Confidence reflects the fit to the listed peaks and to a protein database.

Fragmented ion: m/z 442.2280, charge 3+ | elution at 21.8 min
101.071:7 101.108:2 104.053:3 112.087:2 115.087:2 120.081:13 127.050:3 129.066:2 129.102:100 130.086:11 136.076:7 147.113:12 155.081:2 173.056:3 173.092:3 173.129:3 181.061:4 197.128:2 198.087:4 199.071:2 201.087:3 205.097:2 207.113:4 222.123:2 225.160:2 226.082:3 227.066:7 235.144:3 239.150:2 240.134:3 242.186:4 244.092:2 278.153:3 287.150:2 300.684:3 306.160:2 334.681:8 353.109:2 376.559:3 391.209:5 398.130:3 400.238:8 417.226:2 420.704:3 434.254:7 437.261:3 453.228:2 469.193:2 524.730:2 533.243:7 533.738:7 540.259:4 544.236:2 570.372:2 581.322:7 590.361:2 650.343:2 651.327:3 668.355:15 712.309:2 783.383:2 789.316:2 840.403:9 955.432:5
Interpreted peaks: immonium Q 101.07, immonium K 101.11, immonium M 104.05, immonium R-NH3 112.09, immonium F 120.08, y1-H2O 129.10, y1-NH3 130.09, y1 147.11, b2-NH3 225.16, b2 242.19, y2 278.15, y5^2 334.68, int. SFR 391.21, y3-NH3 417.23, y7^2 420.70, y3 434.25, y9-H2O^2 533.24, y9-NH3^2 533.74, y4 581.32, y5-H2O 650.34, y5-NH3 651.33, y5 668.36, y6 783.38, y7 840.40, y8 955.43
Candidate: LKQDGDSFRMK
Conf.: very strong, 99%
PTMs: none
Calculated monoisotopic mass: 1323.6605 Da
Error: +1.2 ppm
Cleavages seen: 9 of 10
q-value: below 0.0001
Source protein: Cytoplasmic dynein 1 heavy chain 1 (Dync1h1, Q9JHU4)
Position in protein: 680-690
Taxon: Mus musculus
Order taken from the database: L1-K2

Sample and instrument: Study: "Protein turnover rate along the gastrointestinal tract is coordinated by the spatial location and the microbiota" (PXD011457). In terms of species, the sample is from Mus musculus. Conditions of this sample: fraction: SAX fraction pH 11. The digest was prepared with trypsin. Which fragmentation method? HCD.